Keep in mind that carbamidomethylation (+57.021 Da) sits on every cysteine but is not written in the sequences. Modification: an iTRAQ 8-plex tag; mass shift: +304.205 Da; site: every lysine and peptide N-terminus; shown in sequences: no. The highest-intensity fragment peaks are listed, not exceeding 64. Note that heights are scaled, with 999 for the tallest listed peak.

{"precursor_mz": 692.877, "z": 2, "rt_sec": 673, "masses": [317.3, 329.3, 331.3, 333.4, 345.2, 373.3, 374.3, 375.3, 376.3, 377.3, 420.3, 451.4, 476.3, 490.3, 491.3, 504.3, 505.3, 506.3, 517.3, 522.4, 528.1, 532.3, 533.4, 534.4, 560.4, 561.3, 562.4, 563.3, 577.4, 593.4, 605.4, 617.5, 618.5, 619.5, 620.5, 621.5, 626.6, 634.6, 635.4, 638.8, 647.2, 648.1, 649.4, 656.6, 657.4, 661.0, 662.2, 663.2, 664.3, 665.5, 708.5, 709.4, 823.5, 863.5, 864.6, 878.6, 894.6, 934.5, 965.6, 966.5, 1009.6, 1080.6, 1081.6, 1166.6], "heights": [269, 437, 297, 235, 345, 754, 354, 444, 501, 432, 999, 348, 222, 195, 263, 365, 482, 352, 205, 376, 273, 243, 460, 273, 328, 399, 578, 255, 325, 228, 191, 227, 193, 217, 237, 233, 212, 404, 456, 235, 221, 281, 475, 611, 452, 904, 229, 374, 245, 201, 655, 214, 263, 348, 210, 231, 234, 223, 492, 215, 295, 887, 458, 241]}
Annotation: b1 (420.3), y4 (708.5), b3 (562.4), y7 (965.6), y2 (522.4), y2-H2O (504.3), b6 (863.5), y1 (451.4), y5 (823.5), b2 (491.3), b3 isotope (563.3), y6 (894.6), b7 (934.5), y7 isotope (966.5), y4 isotope (709.4), b6 isotope (864.6)
Best hit: DAADGEAK (very high, 99%)
PTMs: only the fixed ones; Bond coverage: 6 of 7; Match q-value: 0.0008; Source protein: Brain acid soluble protein 1 (Basp1, Q05175); Position in protein: 61-68; Observed mass: 1383.739 Da

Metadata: The specimen is from Rattus rattus. Sample conditions: material: INS-1E insulinoma cells; strain: INS-1E. The proteins had been digested by trypsin. MS2 spectra: CID, acquired on LTQ Orbitrap Velos. Fragment tolerance: 0.5 m/z.